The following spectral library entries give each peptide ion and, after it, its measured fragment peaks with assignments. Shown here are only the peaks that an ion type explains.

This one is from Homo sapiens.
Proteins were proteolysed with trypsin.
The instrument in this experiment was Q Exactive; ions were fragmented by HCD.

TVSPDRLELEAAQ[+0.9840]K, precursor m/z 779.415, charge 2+
129.102 100 y1-H2O
130.086 33 y1-NH3
147.112 58 y1
173.128 44 a2
183.113 13 b2-H2O
185.092 13 SP internal
201.123 27 b2
258.143 22 y2-H2O
276.157 16 y2
418.229 12 y4
679.352 19 y12^2+
898.459 15 b8
1140.584 29 b10
1211.620 19 b11
1254.653 18 a12
1282.655 22 b12
1357.689 14 y12
1411.694 17 b13
Certainty: confident